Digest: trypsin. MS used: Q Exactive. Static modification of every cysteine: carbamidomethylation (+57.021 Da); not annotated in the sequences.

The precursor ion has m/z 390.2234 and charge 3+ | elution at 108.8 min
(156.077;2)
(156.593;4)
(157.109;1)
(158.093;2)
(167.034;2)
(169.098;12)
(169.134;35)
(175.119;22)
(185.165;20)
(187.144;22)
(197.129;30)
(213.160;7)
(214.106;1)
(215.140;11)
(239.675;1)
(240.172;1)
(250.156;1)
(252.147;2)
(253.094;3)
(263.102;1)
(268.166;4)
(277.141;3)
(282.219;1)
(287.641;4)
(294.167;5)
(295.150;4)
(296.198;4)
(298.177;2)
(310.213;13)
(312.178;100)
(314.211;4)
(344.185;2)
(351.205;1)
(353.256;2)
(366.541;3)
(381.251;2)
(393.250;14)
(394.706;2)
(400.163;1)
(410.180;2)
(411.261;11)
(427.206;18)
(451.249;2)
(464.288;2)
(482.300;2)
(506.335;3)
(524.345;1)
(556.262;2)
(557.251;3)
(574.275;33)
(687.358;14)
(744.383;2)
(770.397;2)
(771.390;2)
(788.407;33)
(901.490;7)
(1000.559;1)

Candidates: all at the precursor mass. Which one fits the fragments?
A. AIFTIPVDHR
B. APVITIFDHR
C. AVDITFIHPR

Answer: B

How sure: 99%
Ions assigned: 312.18 [y2+]; 169.13 [int. PV-CO]; 574.28 [y4+]; 788.41 [y6+]; 197.13 [int. PV]; 175.12 [y1+]; 187.14 [int. IT-CO]; 185.17 [int. VI-CO]; 427.21 [y3+]; 687.36 [y5+]; 310.21 [int. PVI]; 169.10 [b2+]; 215.14 [int. IT]; 411.26 [int. PVIT]; 901.49 [y7+]; 213.16 [int. VI]; 294.17 [y2-H2O+]; 287.64 [y4++]; 268.17 [b3+]; 295.15 [y2-NH3+]; 156.59 [y2++]; 253.09 [int. DH]; 366.54 [y9+++]; 557.25 [y4-NH3+]; 464.29 [b5-H2O+]; 381.25 [b4+]; 158.09 [y1-NH3+]; 770.40 [y6-H2O+]; 394.71 [y6++]; 482.30 [b5+]; 556.26 [y4-H2O+]; 344.19 [y5++]; 353.26 [a4+]; 410.18 [y3-NH3+]; 451.25 [y7++]; 157.11 [y1-H2O+]; 240.17 [a3+]; 214.11 [y3++]; 263.10 [int. FD]; 1000.56 [y8+]; 524.35 [int. PVITI]; 400.16 [int. FDH]; 250.16 [b3-H2O+]